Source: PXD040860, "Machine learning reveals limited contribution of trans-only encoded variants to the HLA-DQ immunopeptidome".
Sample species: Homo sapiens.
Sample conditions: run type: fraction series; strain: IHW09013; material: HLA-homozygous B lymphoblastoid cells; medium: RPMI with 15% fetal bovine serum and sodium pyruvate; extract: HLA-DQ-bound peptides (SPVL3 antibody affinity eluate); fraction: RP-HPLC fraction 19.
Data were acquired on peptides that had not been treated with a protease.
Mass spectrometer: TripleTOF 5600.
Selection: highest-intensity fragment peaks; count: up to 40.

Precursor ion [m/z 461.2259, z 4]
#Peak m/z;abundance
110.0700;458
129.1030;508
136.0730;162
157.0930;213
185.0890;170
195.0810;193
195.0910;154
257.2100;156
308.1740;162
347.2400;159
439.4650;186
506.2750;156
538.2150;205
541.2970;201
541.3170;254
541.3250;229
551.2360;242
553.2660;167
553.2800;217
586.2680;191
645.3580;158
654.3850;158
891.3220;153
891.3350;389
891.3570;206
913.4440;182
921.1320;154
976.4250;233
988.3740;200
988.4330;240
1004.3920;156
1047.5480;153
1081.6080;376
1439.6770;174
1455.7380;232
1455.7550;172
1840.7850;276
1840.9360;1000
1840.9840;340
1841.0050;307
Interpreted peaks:
| m/z | ion |
|---|---|
| 347.2400 | y3 |
| 541.3170 | y5 |
| 654.3850 | y6 |
| 1455.7380 | y13 |
| 553.2660 | y15(3+) |
| 439.4650 | y16(4+) |
| 185.0890 | b2 |
| 538.2150 | b10(2+) |
| 157.0930 | a2 |
| 308.1740 | internal-LGH |
| 110.0700 | H immonium |
Sequence: SPSDERGNECLLGHKTV
ID confidence: highly likely
Mods: none | Molecular formula: C75H124N24O28S | Theoretical neutral mass: 1840.8738 Da | Precursor mass error: +0.4 ppm | Explained intensity: 25% | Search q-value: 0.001 | Neutral mass: 1840.874 Da